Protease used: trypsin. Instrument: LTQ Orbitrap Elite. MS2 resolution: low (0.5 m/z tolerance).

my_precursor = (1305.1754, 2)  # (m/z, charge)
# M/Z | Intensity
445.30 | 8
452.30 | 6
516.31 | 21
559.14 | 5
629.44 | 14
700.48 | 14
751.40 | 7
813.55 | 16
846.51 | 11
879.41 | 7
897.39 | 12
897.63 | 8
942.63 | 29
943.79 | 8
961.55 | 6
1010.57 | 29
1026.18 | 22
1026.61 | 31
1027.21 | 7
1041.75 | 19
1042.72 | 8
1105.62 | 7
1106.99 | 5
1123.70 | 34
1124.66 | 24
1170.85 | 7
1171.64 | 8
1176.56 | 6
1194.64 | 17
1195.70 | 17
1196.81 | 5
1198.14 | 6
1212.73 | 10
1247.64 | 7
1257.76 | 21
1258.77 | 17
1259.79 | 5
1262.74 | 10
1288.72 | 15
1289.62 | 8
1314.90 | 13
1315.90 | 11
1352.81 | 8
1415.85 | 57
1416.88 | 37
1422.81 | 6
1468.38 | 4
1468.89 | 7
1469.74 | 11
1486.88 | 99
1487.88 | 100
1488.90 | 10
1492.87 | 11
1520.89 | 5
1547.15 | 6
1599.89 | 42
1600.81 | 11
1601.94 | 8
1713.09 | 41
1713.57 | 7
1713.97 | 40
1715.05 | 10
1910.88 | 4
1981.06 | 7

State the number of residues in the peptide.
The peptide is 27 residues long.

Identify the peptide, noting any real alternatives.
DAEGGEPAGILIATGSEVELALAAQAR
Reliability: very high

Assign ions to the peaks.
m/z 445.30: y4
m/z 516.31: y5
m/z 559.14: b6
m/z 629.44: y6
m/z 700.48: y7
m/z 813.55: y8
m/z 879.41: b10-H2O
m/z 897.39: b10
m/z 942.63: y9
m/z 943.79: y9 isotope
m/z 1010.57: b11
m/z 1026.18: y21++
m/z 1041.75: y10
m/z 1042.72: y10 isotope
m/z 1105.62: b12-H2O
m/z 1123.70: b12
m/z 1124.66: b12 isotope
m/z 1170.85: y11
m/z 1176.56: b13-H2O
m/z 1194.64: b13
m/z 1247.64: y26++
m/z 1257.76: y12
m/z 1258.77: y12 isotope
m/z 1314.90: y13
m/z 1315.90: y13 isotope
m/z 1352.81: b15
m/z 1415.85: y14
m/z 1416.88: y14 isotope
m/z 1422.81: b16-NH3
m/z 1468.89: y15-H2O
m/z 1469.74: y15-NH3
m/z 1486.88: y15
m/z 1487.88: y15 isotope
m/z 1599.89: y16
m/z 1600.81: y16 isotope
m/z 1713.09: y17
m/z 1981.06: b21